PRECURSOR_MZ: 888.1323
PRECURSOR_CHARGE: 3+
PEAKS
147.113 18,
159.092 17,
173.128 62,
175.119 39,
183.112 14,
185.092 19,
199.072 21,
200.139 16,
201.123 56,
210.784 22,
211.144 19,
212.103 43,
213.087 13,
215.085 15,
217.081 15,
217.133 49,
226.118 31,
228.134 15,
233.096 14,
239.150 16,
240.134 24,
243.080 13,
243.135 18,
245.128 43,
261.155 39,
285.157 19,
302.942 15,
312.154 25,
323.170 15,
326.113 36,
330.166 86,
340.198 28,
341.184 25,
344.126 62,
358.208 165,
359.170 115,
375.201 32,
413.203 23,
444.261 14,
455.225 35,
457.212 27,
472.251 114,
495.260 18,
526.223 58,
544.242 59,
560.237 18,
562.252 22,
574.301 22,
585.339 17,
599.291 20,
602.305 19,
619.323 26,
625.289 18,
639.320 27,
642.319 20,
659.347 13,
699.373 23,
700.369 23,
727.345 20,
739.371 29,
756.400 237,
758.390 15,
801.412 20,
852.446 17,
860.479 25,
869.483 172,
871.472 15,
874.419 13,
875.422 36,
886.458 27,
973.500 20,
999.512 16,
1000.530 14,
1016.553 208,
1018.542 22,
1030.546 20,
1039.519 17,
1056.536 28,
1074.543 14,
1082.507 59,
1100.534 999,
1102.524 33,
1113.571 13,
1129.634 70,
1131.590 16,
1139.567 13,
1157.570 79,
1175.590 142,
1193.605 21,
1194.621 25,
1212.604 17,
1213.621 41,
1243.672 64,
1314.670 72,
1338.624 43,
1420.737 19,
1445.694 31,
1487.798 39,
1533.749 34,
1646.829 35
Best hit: KQKVEGSESTTPFNLFIGNLNPNK
Confidence: 99%
Modifications: none | Formula: C118H188N32O38 | Monoisotopic mass: 2661.3762 Da | Precursor mass error: -0.4 ppm | Order not fixed by the main ion series: K1-K3, V4-E8, P12-F13
Matched peaks:
* 756.400 = y7
* 1016.553 = y9
* 869.483 = y8
* 358.208 = y3
* 1175.590 = b11
* 359.170 = internal PFN
* 472.251 = y4
* 1157.570 = b11-18
* 1129.634 = y10
* 1243.672 = y11
* 1487.798 = y13
* 261.155 = y2
* 1646.829 = b15
* 455.225 = y4-17
* 1533.749 = b14
* 375.201 = internal FNL
* 739.371 = y7-17
* 340.198 = y3-18
* 1056.536 = b10-18
* 886.458 = b8
* 619.323 = internal PFNLF
* 341.184 = y3-17
* 1194.621 = y22-18^2+
* 240.134 = b2-17
* 699.373 = y6
* 973.500 = b9
* 285.157 = internal IGN
* 147.113 = y1
* 1039.519 = b19^2+
* 852.446 = y8-17
* 585.339 = y5
* 239.150 = b2-18
* 999.512 = y9-17
* 1074.543 = b10
* 1139.567 = y21^2+

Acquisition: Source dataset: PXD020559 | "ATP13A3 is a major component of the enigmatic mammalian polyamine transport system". The sample was sourced from Cricetulus griseus. Recorded for this sample: strain: CHO cells; material: cells; extract: membrane fraction. Cleavage enzyme: trypsin. Tandem mass spectra were obtained on Q Exactive HF. Multiply charged fragments may be listed at their singly charged m/z, since the data were charge-deconvoluted.